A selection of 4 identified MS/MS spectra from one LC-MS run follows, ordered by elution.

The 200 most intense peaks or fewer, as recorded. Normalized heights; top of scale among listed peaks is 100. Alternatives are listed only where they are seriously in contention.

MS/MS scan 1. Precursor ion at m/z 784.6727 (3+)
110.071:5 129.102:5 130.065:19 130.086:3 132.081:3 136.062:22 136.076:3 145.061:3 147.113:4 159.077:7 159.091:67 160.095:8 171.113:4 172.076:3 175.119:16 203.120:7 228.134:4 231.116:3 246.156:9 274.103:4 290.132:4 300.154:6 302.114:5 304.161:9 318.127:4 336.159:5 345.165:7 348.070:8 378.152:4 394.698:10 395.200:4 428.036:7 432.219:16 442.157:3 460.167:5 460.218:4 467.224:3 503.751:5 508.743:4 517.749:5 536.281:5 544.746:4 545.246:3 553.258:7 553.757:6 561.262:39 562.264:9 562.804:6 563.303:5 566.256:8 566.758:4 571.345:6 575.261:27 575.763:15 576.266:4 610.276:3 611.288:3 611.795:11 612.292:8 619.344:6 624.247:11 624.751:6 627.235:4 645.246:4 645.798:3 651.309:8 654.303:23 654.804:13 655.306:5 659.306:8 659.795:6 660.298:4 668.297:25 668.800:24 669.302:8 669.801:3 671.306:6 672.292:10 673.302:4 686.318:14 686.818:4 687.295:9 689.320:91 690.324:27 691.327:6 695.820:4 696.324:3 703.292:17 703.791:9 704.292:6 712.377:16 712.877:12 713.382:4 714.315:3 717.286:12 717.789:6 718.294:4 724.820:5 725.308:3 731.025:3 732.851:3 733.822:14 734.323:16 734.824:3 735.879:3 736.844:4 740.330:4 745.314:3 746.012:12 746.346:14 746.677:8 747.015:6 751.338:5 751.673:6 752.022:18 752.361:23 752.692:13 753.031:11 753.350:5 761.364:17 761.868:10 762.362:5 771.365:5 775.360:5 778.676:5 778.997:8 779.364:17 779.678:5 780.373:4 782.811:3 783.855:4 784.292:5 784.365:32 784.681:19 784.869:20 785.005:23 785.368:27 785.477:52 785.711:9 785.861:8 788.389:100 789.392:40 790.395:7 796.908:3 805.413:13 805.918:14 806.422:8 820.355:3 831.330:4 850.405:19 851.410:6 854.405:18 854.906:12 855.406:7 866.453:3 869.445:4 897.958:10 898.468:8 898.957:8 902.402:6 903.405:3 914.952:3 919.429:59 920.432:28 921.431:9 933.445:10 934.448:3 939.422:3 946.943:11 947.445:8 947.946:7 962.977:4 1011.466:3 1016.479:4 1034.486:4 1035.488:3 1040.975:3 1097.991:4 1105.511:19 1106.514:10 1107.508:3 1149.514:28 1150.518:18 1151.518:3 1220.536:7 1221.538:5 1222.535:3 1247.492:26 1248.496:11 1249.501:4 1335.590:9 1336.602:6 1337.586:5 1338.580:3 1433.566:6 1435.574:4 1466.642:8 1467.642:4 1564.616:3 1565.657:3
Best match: LGEVHDGAAT[Phospho]TDWMVQEQER
Assignment confidence: 0.85
Other candidates: LGEVHDGAATT[Phospho]DWMVQEQER (0.15)
Chemical formula: C95H147N28O38PS
Precursor error: +3.1 ppm
Order taken from the database: L1-G2, V4-H5, G7-A8, T10-T11
Peak annotations for the first candidate:
| m/z | ion |
|---|---|
| 110.071 | immonium H |
| 159.091 | immonium W |
| 160.095 | immonium W+i |
| 171.113 | b2 |
| 175.119 | y1 |
| 203.120 | internal-MV-CO |
| 228.134 | internal-VQ |
| 231.116 | internal-MV |
| 290.132 | internal-WM-CO |
| 300.154 | b3 |
| 302.114 | internal-DW |
| 304.161 | y2 |
| 318.127 | internal-WM |
| 336.159 | y5-H2O²⁺ |
| 345.165 | y5²⁺ |
| 394.698 | y6²⁺ |
| 395.200 | y6²⁺+i |
| 432.219 | y3 |
| 460.218 | y7²⁺ |
| 467.224 | b10-H3PO4²⁺ |
| 517.749 | b11-H3PO4²⁺ |
| 536.281 | b5 |
| 544.746 | y8-NH3²⁺ |
| 545.246 | y8-NH3²⁺+i |
| 553.258 | y8²⁺ |
| 553.757 | y8²⁺+i |
| 561.262 | y4 |
| 562.264 | y4+i |
| 575.261 | b12-H3PO4²⁺ |
| 575.763 | b12-H3PO4²⁺+i |
| 576.266 | b12-H3PO4²⁺+2i |
| 624.247 | b12²⁺ |
| 624.751 | b12²⁺+i |
| 651.309 | b6 |
| 668.297 | b13-H3PO4²⁺ |
| 668.800 | b13-H3PO4²⁺+i |
| 669.302 | b13-H3PO4²⁺+2i |
| 669.801 | b13-H3PO4²⁺+3i |
| 671.306 | y5-H2O |
| 672.292 | y5-NH3 |
| 689.320 | y5 |
| 690.324 | y5+i |
| 691.327 | y5+2i |
| 717.286 | b13²⁺ |
| 717.789 | b13²⁺+i |
| 718.294 | b13²⁺+2i |
| 733.822 | b14-H3PO4²⁺ |
| 734.323 | b14-H3PO4²⁺+i |
| 734.824 | b14-H3PO4²⁺+2i |
| 761.364 | b8-H2O |
| 762.362 | b8-H2O+i |
| 771.365 | y6-NH3 |
| 778.997 | prec-NH3³⁺ |
| 779.364 | b8 |
| 780.373 | b8+i |
| 782.811 | b14²⁺ |
| 788.389 | y6 |
| 789.392 | y6+i |
| 790.395 | y6+2i |
| 850.405 | b9 |
| 851.410 | b9+i |
| 902.402 | y7-NH3 |
| 903.405 | y7-NH3+i |
| 919.429 | y7 |
| 920.432 | y7+i |
| 921.431 | y7+2i |
| 933.445 | b10-H3PO4 |
| 934.448 | b10-H3PO4+i |
| 1034.486 | b11-H3PO4 |
| 1035.488 | b11-H3PO4+i |
| 1105.511 | y8 |
| 1106.514 | y8+i |
| 1107.508 | y8+2i |
| 1149.514 | b12-H3PO4 |
| 1150.518 | b12-H3PO4+i |
| 1151.518 | b12-H3PO4+2i |
| 1220.536 | y9 |
| 1221.538 | y9+i |
| 1222.535 | y9+2i |
| 1247.492 | b12 |
| 1248.496 | b12+i |
| 1249.501 | b12+2i |
| 1335.590 | b13-H3PO4 |
| 1336.602 | b13-H3PO4+i |
| 1433.566 | b13 |
| 1466.642 | b14-H3PO4 |
| 1467.642 | b14-H3PO4+i |
| 1564.616 | b14 |

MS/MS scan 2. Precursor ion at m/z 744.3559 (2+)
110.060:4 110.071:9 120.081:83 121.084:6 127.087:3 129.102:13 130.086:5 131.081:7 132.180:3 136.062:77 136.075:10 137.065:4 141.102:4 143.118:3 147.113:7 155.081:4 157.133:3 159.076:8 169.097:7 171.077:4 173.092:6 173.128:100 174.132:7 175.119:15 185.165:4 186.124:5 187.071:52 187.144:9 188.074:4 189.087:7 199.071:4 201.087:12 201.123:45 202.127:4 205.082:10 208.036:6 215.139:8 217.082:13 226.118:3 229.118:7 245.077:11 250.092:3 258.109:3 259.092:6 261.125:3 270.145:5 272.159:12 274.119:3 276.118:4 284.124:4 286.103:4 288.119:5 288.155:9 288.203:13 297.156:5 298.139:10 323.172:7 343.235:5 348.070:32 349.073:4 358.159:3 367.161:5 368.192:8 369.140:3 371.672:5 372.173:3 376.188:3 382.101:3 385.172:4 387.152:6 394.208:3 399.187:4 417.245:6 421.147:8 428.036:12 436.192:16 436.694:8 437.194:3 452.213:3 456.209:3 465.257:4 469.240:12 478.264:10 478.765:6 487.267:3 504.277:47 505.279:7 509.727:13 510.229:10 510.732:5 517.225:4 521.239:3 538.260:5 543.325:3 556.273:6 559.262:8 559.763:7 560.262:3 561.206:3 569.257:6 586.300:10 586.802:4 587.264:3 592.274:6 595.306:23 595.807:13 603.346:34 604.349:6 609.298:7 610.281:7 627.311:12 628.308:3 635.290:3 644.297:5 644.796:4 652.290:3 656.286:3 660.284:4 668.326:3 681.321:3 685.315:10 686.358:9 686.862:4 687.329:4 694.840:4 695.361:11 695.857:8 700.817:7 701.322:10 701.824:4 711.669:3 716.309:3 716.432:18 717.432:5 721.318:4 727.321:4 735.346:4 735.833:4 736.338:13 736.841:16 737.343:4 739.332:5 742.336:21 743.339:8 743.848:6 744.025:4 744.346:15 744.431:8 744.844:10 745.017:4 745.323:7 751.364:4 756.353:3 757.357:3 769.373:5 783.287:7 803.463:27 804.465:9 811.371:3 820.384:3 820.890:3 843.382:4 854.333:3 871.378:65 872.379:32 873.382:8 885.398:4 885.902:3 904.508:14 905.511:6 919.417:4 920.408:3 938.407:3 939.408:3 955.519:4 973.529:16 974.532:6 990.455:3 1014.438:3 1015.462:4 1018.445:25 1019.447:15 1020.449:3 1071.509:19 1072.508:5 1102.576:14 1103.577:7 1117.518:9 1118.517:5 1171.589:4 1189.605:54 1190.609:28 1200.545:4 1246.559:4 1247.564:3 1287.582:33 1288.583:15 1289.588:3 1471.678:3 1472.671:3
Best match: TVSES[Phospho]TSLVSEIR
Assignment confidence: 0.98
Chemical formula: C58H103N16O27P
Precursor error: +3.8 ppm
Order taken from the database: T1-V2
Peak annotations:
| m/z | ion |
|---|---|
| 173.128 | a2 |
| 174.132 | a2+i |
| 175.119 | y1 |
| 201.123 | b2 |
| 202.127 | b2+i |
| 270.145 | b3-H2O |
| 288.155 | b3 |
| 288.203 | y2 |
| 399.187 | b4-H2O |
| 417.245 | y3 |
| 487.267 | y9-H3PO4²⁺ |
| 504.277 | y4 |
| 505.279 | y4+i |
| 587.264 | b6-H3PO4 |
| 595.306 | y11-H3PO4²⁺ |
| 595.807 | y11-H3PO4²⁺+i |
| 603.346 | y5 |
| 604.349 | y5+i |
| 635.290 | y11-H2O²⁺ |
| 644.297 | y11²⁺ |
| 644.796 | y11²⁺+i |
| 685.315 | y12-NH3²⁺ |
| 695.361 | prec-H3PO4²⁺ |
| 695.857 | prec-H3PO4²⁺+i |
| 716.432 | y6 |
| 717.432 | y6+i |
| 735.346 | prec-H2O²⁺ |
| 735.833 | prec-NH3²⁺ |
| 803.463 | y7 |
| 804.465 | y7+i |
| 904.508 | y8 |
| 905.511 | y8+i |
| 973.529 | y9-H3PO4 |
| 974.532 | y9-H3PO4+i |
| 1071.509 | y9 |
| 1072.508 | y9+i |
| 1102.576 | y10-H3PO4 |
| 1103.577 | y10-H3PO4+i |
| 1189.605 | y11-H3PO4 |
| 1190.609 | y11-H3PO4+i |
| 1200.545 | y10 |
| 1287.582 | y11 |
| 1288.583 | y11+i |
| 1289.588 | y11+2i |

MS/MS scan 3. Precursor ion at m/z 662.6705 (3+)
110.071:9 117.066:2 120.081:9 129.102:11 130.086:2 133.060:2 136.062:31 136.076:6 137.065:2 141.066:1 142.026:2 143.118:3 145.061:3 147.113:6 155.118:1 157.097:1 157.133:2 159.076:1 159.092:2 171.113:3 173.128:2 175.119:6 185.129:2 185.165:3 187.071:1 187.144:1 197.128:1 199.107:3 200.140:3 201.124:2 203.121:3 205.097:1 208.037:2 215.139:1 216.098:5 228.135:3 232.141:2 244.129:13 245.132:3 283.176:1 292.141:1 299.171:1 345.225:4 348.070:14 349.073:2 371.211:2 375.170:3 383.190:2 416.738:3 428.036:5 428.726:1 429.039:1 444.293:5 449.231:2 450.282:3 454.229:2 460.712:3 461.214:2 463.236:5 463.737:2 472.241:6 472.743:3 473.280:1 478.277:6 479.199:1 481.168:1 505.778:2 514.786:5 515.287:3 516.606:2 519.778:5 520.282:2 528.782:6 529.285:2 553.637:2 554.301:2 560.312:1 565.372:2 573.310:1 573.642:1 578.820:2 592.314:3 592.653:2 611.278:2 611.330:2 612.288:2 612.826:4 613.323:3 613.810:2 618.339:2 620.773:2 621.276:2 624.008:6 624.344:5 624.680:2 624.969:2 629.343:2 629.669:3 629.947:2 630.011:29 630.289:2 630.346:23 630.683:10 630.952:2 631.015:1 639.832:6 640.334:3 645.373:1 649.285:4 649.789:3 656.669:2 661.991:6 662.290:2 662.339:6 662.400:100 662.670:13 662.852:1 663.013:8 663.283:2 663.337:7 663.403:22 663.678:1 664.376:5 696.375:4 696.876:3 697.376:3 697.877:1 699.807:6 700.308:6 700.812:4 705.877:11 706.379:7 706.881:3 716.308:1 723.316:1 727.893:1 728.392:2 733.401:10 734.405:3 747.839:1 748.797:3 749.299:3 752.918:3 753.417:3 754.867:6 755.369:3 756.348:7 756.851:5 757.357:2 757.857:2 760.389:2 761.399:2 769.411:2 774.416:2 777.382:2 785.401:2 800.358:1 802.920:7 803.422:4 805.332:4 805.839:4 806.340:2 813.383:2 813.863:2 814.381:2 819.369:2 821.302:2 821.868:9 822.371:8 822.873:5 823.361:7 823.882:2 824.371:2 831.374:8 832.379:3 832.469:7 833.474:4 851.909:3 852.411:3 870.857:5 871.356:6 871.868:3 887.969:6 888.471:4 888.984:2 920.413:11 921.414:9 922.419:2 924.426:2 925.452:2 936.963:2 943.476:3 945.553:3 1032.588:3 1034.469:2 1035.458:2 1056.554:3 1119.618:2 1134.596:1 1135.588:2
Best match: LGIGHPGHSSLVS[Phospho]GYVLGR
Assignment confidence: 0.99
Chemical formula: C85H137N26O27P
Precursor error: +0.6 ppm
Order taken from the database: G4-H5, P6-H8, G14-Y15
Peak annotations:
| m/z | ion |
|---|---|
| 110.071 | immonium H |
| 136.076 | immonium Y |
| 143.118 | a2 |
| 171.113 | b2 |
| 173.128 | internal-SL-CO |
| 175.119 | y1 |
| 201.124 | internal-SL |
| 228.135 | internal-GIG |
| 232.141 | y2 |
| 292.141 | internal-GHP |
| 345.225 | y3 |
| 416.738 | y8-H3PO4²⁺ |
| 428.726 | b9²⁺ |
| 444.293 | y4 |
| 450.282 | a5 |
| 463.236 | b10-H2O²⁺ |
| 463.737 | b10-H2O²⁺+i |
| 472.241 | b10²⁺ |
| 472.743 | b10²⁺+i |
| 473.280 | y9-H3PO4²⁺ |
| 478.277 | b5 |
| 519.778 | b11-H2O²⁺ |
| 520.282 | b11-H2O²⁺+i |
| 528.782 | b11²⁺ |
| 529.285 | b11²⁺+i |
| 560.312 | y11-H3PO4²⁺ |
| 612.826 | b13-H3PO4²⁺ |
| 613.323 | b13-H3PO4²⁺+i |
| 630.011 | prec-H3PO4³⁺ |
| 630.346 | prec-H3PO4³⁺+i |
| 630.683 | prec-H3PO4³⁺+2i |
| 631.015 | prec-H3PO4³⁺+3i |
| 656.669 | prec-H2O³⁺ |
| 662.670 | prec³⁺ |
| 664.376 | y6 |
| 705.877 | y14-H3PO4²⁺ |
| 706.379 | y14-H3PO4²⁺+i |
| 706.881 | y14-H3PO4²⁺+2i |
| 733.401 | y7-H3PO4 |
| 734.405 | y7-H3PO4+i |
| 754.867 | y14²⁺ |
| 755.369 | y14²⁺+i |
| 769.411 | b8 |
| 802.920 | y16-H3PO4²⁺ |
| 803.422 | y16-H3PO4²⁺+i |
| 831.374 | y7 |
| 832.379 | y7+i |
| 832.469 | y8-H3PO4 |
| 833.474 | y8-H3PO4+i |
| 851.909 | y16²⁺ |
| 852.411 | y16²⁺+i |
| 887.969 | y18-H3PO4²⁺ |
| 888.471 | y18-H3PO4²⁺+i |
| 936.963 | y18²⁺ |
| 943.476 | b10 |
| 945.553 | y9-H3PO4 |
| 1032.588 | y10-H3PO4 |
| 1056.554 | b11 |
| 1119.618 | y11-H3PO4 |

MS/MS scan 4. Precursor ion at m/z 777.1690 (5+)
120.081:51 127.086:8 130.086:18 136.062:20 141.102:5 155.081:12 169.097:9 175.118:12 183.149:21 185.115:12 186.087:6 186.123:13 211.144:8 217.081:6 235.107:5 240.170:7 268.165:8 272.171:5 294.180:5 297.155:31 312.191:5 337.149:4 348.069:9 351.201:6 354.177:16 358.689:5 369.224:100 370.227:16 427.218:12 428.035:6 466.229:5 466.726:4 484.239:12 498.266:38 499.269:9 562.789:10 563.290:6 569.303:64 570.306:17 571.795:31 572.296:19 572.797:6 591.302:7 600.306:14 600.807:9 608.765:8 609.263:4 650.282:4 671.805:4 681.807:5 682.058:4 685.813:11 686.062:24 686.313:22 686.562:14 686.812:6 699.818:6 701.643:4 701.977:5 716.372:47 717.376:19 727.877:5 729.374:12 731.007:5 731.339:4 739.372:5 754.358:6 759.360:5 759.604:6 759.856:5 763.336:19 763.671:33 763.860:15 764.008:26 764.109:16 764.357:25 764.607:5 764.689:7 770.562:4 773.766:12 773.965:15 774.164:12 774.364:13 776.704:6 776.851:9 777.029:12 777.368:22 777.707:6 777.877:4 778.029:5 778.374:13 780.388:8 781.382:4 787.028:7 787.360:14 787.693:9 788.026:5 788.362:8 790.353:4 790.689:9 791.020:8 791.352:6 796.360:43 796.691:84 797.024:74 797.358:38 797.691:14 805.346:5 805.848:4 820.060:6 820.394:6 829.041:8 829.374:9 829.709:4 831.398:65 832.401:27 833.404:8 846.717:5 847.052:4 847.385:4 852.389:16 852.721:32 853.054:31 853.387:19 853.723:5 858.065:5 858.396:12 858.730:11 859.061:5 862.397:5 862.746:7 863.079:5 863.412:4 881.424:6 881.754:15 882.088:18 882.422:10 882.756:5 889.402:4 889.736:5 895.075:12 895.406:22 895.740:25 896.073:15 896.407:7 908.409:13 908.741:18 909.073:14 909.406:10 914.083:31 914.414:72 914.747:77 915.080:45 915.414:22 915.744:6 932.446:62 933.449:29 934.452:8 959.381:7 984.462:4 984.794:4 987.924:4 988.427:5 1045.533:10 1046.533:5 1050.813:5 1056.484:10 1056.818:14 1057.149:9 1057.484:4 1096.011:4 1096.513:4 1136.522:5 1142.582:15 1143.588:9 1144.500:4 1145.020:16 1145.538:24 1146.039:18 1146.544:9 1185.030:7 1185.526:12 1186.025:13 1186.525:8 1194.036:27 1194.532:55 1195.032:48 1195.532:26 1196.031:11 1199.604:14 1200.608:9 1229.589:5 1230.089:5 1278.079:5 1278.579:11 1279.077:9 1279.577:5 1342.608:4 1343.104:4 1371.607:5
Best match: EREYHEDEKT[Phospho]VLLDHQGQVPAQGPLTDFAEPPR
Assignment confidence: 0.98
Chemical formula: C166H254N47O59P
Precursor error: +0.7 ppm
Order taken from the database: E1-D7, E8-K9, T10-L12, L13-H15, G17-Q18, P20-A21
Peak annotations:
| m/z | ion |
|---|---|
| 120.081 | immonium F |
| 127.086 | internal-GP-CO |
| 141.102 | internal-PA-CO |
| 155.081 | internal-GP |
| 169.097 | internal-PA |
| 175.118 | y1 |
| 183.149 | internal-PL-CO |
| 185.115 | y3²⁺ |
| 186.087 | internal-QG |
| 211.144 | internal-PL |
| 217.081 | internal-TD |
| 268.165 | internal-VPA |
| 272.171 | y2 |
| 294.180 | internal-PLT-H2O |
| 297.155 | internal-PAQ |
| 312.191 | internal-PLT |
| 354.177 | internal-PAQG |
| 358.689 | y6²⁺ |
| 369.224 | y3 |
| 370.227 | y3+i |
| 427.218 | internal-PLTD |
| 498.266 | y4 |
| 499.269 | y4+i |
| 562.789 | y10-H2O²⁺ |
| 563.290 | y10-H2O²⁺+i |
| 569.303 | y5 |
| 570.306 | y5+i |
| 571.795 | y10²⁺ |
| 572.296 | y10²⁺+i |
| 572.797 | y10²⁺+2i |
| 591.302 | y11-H2O²⁺ |
| 600.306 | y11²⁺ |
| 600.807 | y11²⁺+i |
| 608.765 | b9²⁺ |
| 609.263 | b9²⁺+i |
| 650.282 | b10-H3PO4²⁺ |
| 699.818 | b11-H3PO4²⁺ |
| 701.643 | b16³⁺ |
| 701.977 | b16³⁺+i |
| 716.372 | y6 |
| 717.376 | y6+i |
| 739.372 | y14-H2O²⁺ |
| 763.336 | b18³⁺ |
| 763.671 | b18³⁺+i |
| 764.008 | b18³⁺+2i |
| 773.766 | prec-NH3⁵⁺ |
| 773.965 | prec-NH3⁵⁺+i |
| 774.164 | prec-NH3⁵⁺+2i |
| 774.364 | prec-NH3⁵⁺+3i |
| 796.360 | b19³⁺ |
| 796.691 | b19³⁺+i |
| 797.024 | b19³⁺+2i |
| 797.358 | b19³⁺+3i |
| 805.346 | b12²⁺ |
| 805.848 | b12²⁺+i |
| 831.398 | y7 |
| 832.401 | y7+i |
| 833.404 | y7+2i |
| 852.389 | b21³⁺ |
| 852.721 | b21³⁺+i |
| 853.054 | b21³⁺+2i |
| 853.387 | b21³⁺+3i |
| 895.075 | b22³⁺ |
| 895.406 | b22³⁺+i |
| 895.740 | b22³⁺+2i |
| 896.073 | b22³⁺+3i |
| 914.083 | b23³⁺ |
| 914.414 | b23³⁺+i |
| 914.747 | b23³⁺+2i |
| 915.080 | b23³⁺+3i |
| 932.446 | y8 |
| 933.449 | y8+i |
| 934.452 | y8+2i |
| 959.381 | b7 |
| 987.924 | b15²⁺ |
| 988.427 | b15²⁺+i |
| 1045.533 | y9 |
| 1046.533 | y9+i |
| 1142.582 | y10 |
| 1143.588 | y10+i |
| 1144.500 | b18²⁺ |
| 1185.030 | b19-H2O²⁺ |
| 1185.526 | b19-NH3²⁺ |
| 1186.025 | b19-NH3²⁺+i |
| 1186.525 | b19-NH3²⁺+2i |
| 1194.036 | b19²⁺ |
| 1194.532 | b19²⁺+i |
| 1195.032 | b19²⁺+2i |
| 1195.532 | b19²⁺+3i |
| 1199.604 | y11 |
| 1200.608 | y11+i |
| 1278.079 | b21²⁺ |
| 1278.579 | b21²⁺+i |
| 1279.077 | b21²⁺+2i |
| 1279.577 | b21²⁺+3i |

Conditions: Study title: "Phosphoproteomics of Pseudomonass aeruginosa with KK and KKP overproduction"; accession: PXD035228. Species of origin: Pseudomonas aeruginosa PAO1. Experimental condition: strain: PAO1; genotype: overexpression of pfkA-pfkB-pfpC (KKP) from pHERD20T; treatment: L-arabinose induction; medium: LB with ampicillin. Protein digestion was performed with trypsin. Mass spectrometer Q Exactive HF, fragmentation HCD.